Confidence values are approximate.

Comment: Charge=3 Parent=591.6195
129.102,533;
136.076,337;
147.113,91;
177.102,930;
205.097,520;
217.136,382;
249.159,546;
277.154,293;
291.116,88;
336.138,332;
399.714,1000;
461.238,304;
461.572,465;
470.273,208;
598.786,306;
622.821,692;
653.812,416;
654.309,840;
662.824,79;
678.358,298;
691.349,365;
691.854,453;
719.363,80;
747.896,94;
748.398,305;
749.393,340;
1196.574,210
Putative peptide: GFMIQGGGFEAGMSQKK
Reliability: 0.90
Molecular formula: C77H121N21O23S2
Mass error: -1.1 ppm
Explained intensity: 47%
Bonds covered: 7 of 16
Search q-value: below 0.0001
Source protein: Peptidyl-prolyl cis-trans isomerase (ppiB, Q88IU6)
Organism: Pseudomonas putida
Precursor neutral mass: 1771.837 Da
Assigned peaks:
129.10	y_1-H2O
147.11	y_1
177.10	a_2
205.10	b_2
336.14	b_3
598.79	y_12++
653.81	y_13-H2O++
654.31	y_13-NH3++
662.82	y_13++
678.36	y_6
719.36	y_14++
749.39	y_7
1196.57	y_12

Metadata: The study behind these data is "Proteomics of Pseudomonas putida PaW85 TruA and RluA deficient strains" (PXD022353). Sample origin: Pseudomonas putida KT2440. The sample was digested using trypsin. Instrument = LTQ Orbitrap XL.